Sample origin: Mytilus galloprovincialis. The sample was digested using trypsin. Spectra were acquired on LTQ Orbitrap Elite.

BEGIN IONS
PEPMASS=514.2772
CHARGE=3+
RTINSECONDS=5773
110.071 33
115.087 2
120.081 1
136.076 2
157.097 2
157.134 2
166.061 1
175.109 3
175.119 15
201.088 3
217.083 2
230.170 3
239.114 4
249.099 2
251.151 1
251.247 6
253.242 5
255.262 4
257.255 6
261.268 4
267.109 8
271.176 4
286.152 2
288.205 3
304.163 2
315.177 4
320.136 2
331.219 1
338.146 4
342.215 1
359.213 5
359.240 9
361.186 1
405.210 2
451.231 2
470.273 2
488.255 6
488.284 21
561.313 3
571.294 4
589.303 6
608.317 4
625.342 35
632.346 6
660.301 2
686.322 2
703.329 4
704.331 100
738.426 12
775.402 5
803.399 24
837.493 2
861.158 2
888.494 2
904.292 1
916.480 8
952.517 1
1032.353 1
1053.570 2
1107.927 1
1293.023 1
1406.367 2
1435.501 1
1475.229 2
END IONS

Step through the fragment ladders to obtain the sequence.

The neutral mass of the precursor (m/z 514.2772, 3+) is 1539.810 Da.

Start at 19.018 (water plus a proton) and follow the y series from the C-terminus:
y1 175.119: +156.101 = R
y2 288.205: +113.086 = L/I
y3 359.240: +71.035 = A
y4 488.284: +129.044 = E
y5 625.342: +137.058 = H
y6 738.426: +113.084 = L/I
y7 837.493: +99.067 = V
y8 952.517: +115.024 = D
y9 1053.570: +101.053 = T
Going from the last y ion to the whole peptide (MH+): 487.25 = possibly E + E, after taking off the terminal +229.16

b series, read from the N-terminus, beginning at a proton (1.007):
b1 359.213: +358.206 = E with the terminal +229.16
b2 488.255: +129.042 = E
b3 589.303: +101.048 = T
b4 704.331: +115.028 = D
b5 803.399: +99.068 = V
b6 916.480: +113.081 = L/I

(+229.16)-EETDVIHEALR is the matched peptide, and its calculated mass is 1539.810 Da. The mass differences alone cannot distinguish L from I.

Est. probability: 99%
Peak annotations: 110.071 = imm H, 175.119 = y1, 201.088 = int(EA), 217.083 = int(TD), 230.170 = whole tag, 239.114 = int(HE-28), 249.099 = int(HE-18), 251.151 = int(IH), 267.109 = int(HE), 271.176 = y2-17, 288.205 = y2, 320.136 = int(HEA-18), 331.219 = a1, 338.146 = int(HEA), 342.215 = y3-17, 359.213 = b1, 359.240 = y3, 451.231 = int(IHEA), 470.273 = y4-18, 488.255 = b2, 488.284 = y4, 561.313 = a3, 571.294 = b3-18, 589.303 = b3, 608.317 = y5-17, 625.342 = y5, 686.322 = b4-18, 704.331 = b4, 738.426 = y6, 775.402 = a5, 803.399 = b5, 837.493 = y7, 916.480 = b6, 952.517 = y8, 1053.570 = y9